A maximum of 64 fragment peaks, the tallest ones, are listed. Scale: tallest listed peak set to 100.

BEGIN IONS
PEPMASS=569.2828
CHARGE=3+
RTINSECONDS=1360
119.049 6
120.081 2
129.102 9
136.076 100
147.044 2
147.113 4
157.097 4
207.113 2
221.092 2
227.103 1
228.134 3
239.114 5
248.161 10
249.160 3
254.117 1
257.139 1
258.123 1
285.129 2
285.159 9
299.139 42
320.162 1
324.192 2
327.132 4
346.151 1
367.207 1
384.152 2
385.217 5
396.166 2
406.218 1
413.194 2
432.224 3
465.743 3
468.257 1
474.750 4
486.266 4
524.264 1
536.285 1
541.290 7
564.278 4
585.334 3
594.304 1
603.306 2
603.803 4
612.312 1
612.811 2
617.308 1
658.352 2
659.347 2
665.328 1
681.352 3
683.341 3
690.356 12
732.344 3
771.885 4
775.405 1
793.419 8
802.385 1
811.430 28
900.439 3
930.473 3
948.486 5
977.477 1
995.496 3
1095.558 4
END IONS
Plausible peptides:
1. YYGVQFHPEVTHTK (near certain, 99%)
Formula: C80H112N20O22 | Precursor mass error: +0.3 ppm | Cleavages seen: 12 of 13 | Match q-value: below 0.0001
Identified fragments:
mz,ion
136.076,imm Y
299.139,a2
811.430,y7
690.356,y12 2+
248.161,y2
129.102,y1-H2O
793.419,y7-H2O
385.217,y3
239.114,internal-TH
948.486,y8
771.885,y13 2+
486.266,y4
474.750,y8 2+
603.803,y10-NH3 2+
1095.558,y9
327.132,b2
147.113,y1
564.278,internal-PEVTH
157.097,internal-GV
432.224,internal-GVQF
681.352,y12-H2O 2+
930.473,y8-H2O
585.334,y5
465.743,y8-H2O 2+
228.134,internal-VQ
603.306,y10-H2O 2+
413.194,internal-QFH
612.811,y10 2+ 13C
384.152,b3
120.081,imm F
221.092,internal-YG
367.207,y3-H2O
612.312,y10 2+
406.218,y7 2+
320.162,internal-YGV
665.328,internal-PEVTHT
468.257,y4-H2O
227.103,internal-PE

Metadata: The peptides come from proteins digested with trypsin. The spectra were recorded on Q Exactive.